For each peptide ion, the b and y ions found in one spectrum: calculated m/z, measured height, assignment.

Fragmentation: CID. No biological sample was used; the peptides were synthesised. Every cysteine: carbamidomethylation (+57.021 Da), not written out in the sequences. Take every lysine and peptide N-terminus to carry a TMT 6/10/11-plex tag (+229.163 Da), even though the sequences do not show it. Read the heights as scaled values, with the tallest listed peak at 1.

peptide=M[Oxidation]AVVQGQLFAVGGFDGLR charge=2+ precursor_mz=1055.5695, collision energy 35
x = 345.224 intensity = 0.82 id = y(3)
x = 377.206 intensity = 0.11 id = b(1)
x = 446.238 intensity = 0.01 id = y(9)^2+
x = 448.243 intensity = 0.11 id = b(2)
x = 460.251 intensity = 0.03 id = y(4)
x = 547.311 intensity = 0.33 id = b(3)
x = 607.320 intensity = 0.04 id = y(5)
x = 646.380 intensity = 0.27 id = b(4)
x = 664.341 intensity = 0.16 id = y(6)
x = 668.854 intensity = 0.02 id = y(13)^2+
x = 721.363 intensity = 1.00 id = y(7)
x = 732.883 intensity = 0.02 id = y(14)^2+
x = 774.438 intensity = 0.45 id = b(5)
x = 782.418 intensity = 0.04 id = y(15)^2+
x = 820.431 intensity = 0.40 id = y(8)
x = 831.460 intensity = 0.13 id = b(6)
x = 867.470 intensity = 0.09 id = y(17)^2+
x = 891.468 intensity = 0.54 id = y(9)
x = 959.518 intensity = 0.25 id = b(7)
x = 1038.537 intensity = 0.57 id = y(10)
x = 1072.602 intensity = 0.18 id = b(8)
x = 1151.621 intensity = 0.32 id = y(11)
x = 1219.671 intensity = 0.26 id = b(9)
x = 1279.679 intensity = 0.12 id = y(12)
x = 1290.708 intensity = 0.26 id = b(10)
x = 1336.701 intensity = 0.84 id = y(13)
x = 1389.776 intensity = 0.44 id = b(11)
x = 1446.798 intensity = 0.09 id = b(12)
x = 1464.759 intensity = 0.56 id = y(14)
x = 1503.819 intensity = 0.02 id = b(13)
x = 1563.828 intensity = 0.67 id = y(15)
x = 1650.888 intensity = 0.04 id = b(14)
x = 1662.896 intensity = 0.23 id = y(16)
x = 1733.933 intensity = 0.26 id = y(17)
x = 1765.914 intensity = 0.52 id = b(15)
x = 1936.020 intensity = 0.09 id = b(17)

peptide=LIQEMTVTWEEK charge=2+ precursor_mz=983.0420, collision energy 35
x = 343.254 intensity = 0.33 id = b(1)
x = 376.276 intensity = 0.30 id = y(1)
x = 456.338 intensity = 0.35 id = b(2)
x = 505.318 intensity = 0.34 id = y(2)
x = 584.397 intensity = 0.32 id = b(3)
x = 634.361 intensity = 0.30 id = y(3)
x = 713.440 intensity = 0.59 id = b(4)
x = 820.440 intensity = 0.47 id = y(4)
x = 844.480 intensity = 0.43 id = b(5)
x = 921.488 intensity = 1.00 id = y(5)
x = 945.528 intensity = 0.44 id = b(6)
x = 1020.556 intensity = 0.32 id = y(6)
x = 1044.596 intensity = 0.38 id = b(7)
x = 1121.604 intensity = 0.47 id = y(7)
x = 1145.644 intensity = 0.28 id = b(8)
x = 1252.645 intensity = 0.46 id = y(8)
x = 1331.723 intensity = 0.03 id = b(9)
x = 1381.687 intensity = 0.29 id = y(9)
x = 1460.766 intensity = 0.16 id = b(10)
x = 1509.746 intensity = 0.33 id = y(10)
x = 1589.808 intensity = 0.14 id = b(11)
x = 1622.830 intensity = 0.31 id = y(11)

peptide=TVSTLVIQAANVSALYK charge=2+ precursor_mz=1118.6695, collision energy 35
x = 331.218 intensity = 0.03 id = b(1)
x = 376.276 intensity = 0.30 id = y(1)
x = 430.286 intensity = 0.10 id = b(2)
x = 517.318 intensity = 0.14 id = b(3)
x = 539.339 intensity = 0.24 id = y(2)
x = 547.824 intensity = 0.02 id = y(8)^2+
x = 583.343 intensity = 0.04 id = y(9)^2+
x = 618.366 intensity = 0.26 id = b(4)
x = 647.372 intensity = 0.03 id = y(10)^2+
x = 652.423 intensity = 0.20 id = y(3)
x = 703.914 intensity = 0.10 id = y(11)^2+
x = 723.460 intensity = 0.16 id = y(4)
x = 731.450 intensity = 0.69 id = b(5)
x = 753.448 intensity = 0.02 id = y(12)^2+
x = 810.492 intensity = 0.52 id = y(5)
x = 830.518 intensity = 1.00 id = b(6)
x = 860.514 intensity = 0.08 id = y(14)^2+
x = 904.030 intensity = 0.07 id = y(15)^2+
x = 909.561 intensity = 0.16 id = y(6)
x = 943.603 intensity = 0.59 id = b(7)
x = 953.564 intensity = 0.22 id = y(16)^2+
x = 1023.604 intensity = 0.40 id = y(7)
x = 1071.661 intensity = 0.52 id = b(8)
x = 1094.641 intensity = 0.52 id = y(8)
x = 1142.698 intensity = 0.43 id = b(9)
x = 1165.678 intensity = 0.42 id = y(9)
x = 1213.735 intensity = 0.27 id = b(10)
x = 1293.736 intensity = 0.44 id = y(10)
x = 1327.778 intensity = 0.24 id = b(11)
x = 1406.820 intensity = 0.54 id = y(11)
x = 1426.847 intensity = 0.27 id = b(12)
x = 1505.889 intensity = 0.31 id = y(12)
x = 1513.879 intensity = 0.11 id = b(13)
x = 1584.916 intensity = 0.05 id = b(14)
x = 1618.973 intensity = 0.18 id = y(13)
x = 1698.000 intensity = 0.05 id = b(15)
x = 1720.021 intensity = 0.06 id = y(14)
x = 1807.053 intensity = 0.04 id = y(15)
x = 1861.063 intensity = 0.19 id = b(16)

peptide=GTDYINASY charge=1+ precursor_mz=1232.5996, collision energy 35
x = 388.239 intensity = 0.04 id = b(2)
x = 503.266 intensity = 0.89 id = b(3)
x = 666.330 intensity = 0.52 id = b(4)
x = 779.414 intensity = 0.57 id = b(5)
x = 893.457 intensity = 0.85 id = b(6)
x = 946.415 intensity = 0.04 id = y(8)
x = 964.494 intensity = 1.00 id = b(7)
x = 1051.526 intensity = 0.79 id = b(8)

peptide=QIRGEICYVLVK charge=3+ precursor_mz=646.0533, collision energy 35
x = 314.211 intensity = 0.04 id = b(3)^2+
x = 342.721 intensity = 0.02 id = b(4)^2+
x = 358.229 intensity = 0.03 id = b(1)
x = 376.276 intensity = 0.43 id = y(1)
x = 407.243 intensity = 0.16 id = b(5)^2+
x = 463.785 intensity = 0.03 id = b(6)^2+
x = 471.313 intensity = 0.03 id = b(2)
x = 475.344 intensity = 0.61 id = y(2)
x = 505.799 intensity = 0.06 id = y(6)^2+
x = 543.800 intensity = 0.41 id = b(7)^2+
x = 562.341 intensity = 0.03 id = y(7)^2+
x = 588.428 intensity = 0.73 id = y(3)
x = 625.332 intensity = 1.00 id = b(8)^2+
x = 626.862 intensity = 0.26 id = y(8)^2+
x = 627.414 intensity = 0.04 id = b(3)
x = 674.866 intensity = 0.97 id = b(9)^2+
x = 684.435 intensity = 0.01 id = b(4)
x = 687.497 intensity = 0.22 id = y(4)
x = 731.408 intensity = 0.66 id = b(10)^2+
x = 733.424 intensity = 0.06 id = y(10)^2+
x = 780.942 intensity = 0.24 id = b(11)^2+
x = 789.966 intensity = 0.13 id = y(11)^2+
x = 813.478 intensity = 0.03 id = b(5)
x = 850.560 intensity = 0.10 id = y(5)
x = 926.562 intensity = 0.04 id = b(6)
x = 1010.591 intensity = 0.04 id = y(6)
x = 1086.593 intensity = 0.02 id = b(7)
x = 1123.675 intensity = 0.02 id = y(7)
x = 1249.656 intensity = 0.03 id = b(8)
x = 1252.717 intensity = 0.01 id = y(8)
x = 1309.739 intensity = 0.02 id = y(9)
x = 1348.724 intensity = 0.03 id = b(9)
x = 1461.809 intensity = 0.01 id = b(10)

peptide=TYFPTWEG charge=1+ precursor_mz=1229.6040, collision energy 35
x = 494.281 intensity = 0.29 id = b(2)
x = 589.262 intensity = 0.10 id = y(5)
x = 641.350 intensity = 1.00 id = b(3)
x = 736.330 intensity = 0.12 id = y(6)
x = 738.402 intensity = 0.04 id = b(4)
x = 839.450 intensity = 0.28 id = b(5)
x = 899.393 intensity = 0.03 id = y(7)
x = 1025.529 intensity = 0.38 id = b(6)
x = 1154.572 intensity = 0.86 id = b(7)